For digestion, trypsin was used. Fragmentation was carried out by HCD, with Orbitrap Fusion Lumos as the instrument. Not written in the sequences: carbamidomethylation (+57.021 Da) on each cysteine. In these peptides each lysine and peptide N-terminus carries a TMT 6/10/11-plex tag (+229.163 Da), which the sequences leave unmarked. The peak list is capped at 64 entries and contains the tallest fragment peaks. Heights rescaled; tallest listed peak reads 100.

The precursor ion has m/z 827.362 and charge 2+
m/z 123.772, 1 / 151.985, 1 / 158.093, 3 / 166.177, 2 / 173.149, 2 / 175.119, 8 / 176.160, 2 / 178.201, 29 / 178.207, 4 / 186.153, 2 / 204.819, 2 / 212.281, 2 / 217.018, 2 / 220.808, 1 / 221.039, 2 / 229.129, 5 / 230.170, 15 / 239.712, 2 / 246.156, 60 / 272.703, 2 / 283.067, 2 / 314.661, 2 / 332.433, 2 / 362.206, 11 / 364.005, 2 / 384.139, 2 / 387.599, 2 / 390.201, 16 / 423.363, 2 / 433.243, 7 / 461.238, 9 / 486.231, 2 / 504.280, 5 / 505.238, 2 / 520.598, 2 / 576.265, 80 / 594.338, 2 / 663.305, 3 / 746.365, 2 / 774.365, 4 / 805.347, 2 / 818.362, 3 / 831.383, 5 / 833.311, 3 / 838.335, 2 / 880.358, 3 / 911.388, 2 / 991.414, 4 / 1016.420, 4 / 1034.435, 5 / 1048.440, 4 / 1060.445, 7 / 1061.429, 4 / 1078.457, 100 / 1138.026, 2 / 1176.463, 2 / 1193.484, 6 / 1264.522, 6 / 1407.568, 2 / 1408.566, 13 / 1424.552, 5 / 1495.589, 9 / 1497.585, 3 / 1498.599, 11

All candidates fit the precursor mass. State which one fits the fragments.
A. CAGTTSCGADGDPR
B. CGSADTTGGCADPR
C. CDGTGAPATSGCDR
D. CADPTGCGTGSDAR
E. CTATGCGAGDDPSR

Choose D, CADPTGCGTGSDAR. b and y ions with a match: 5 for A, 3 for B, 6 for C, 16 for D and 3 for E.

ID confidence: 99%
Peak identities: 158.09 y_1-NH3+; 175.12 y_1+; 229.13 y_2-NH3+; 230.17 cleaved tag; 246.16 y_2+; 362.21 a_1+; 390.20 b_1+; 433.24 a_2+; 461.24 b_2+; 505.24 y_5+; 576.27 b_3+; 663.31 y_7+; 746.37 a_5+; 774.37 b_5+; 818.36 prec-H2O++; 831.38 b_6+; 880.36 y_9+; 991.41 b_7+; 1048.44 b_8+; 1060.45 y_11-H2O+; 1061.43 y_11-NH3+; 1078.46 y_11+; 1176.46 y_12-NH3+; 1193.48 y_12+; 1264.52 y_13+; 1408.57 b_12+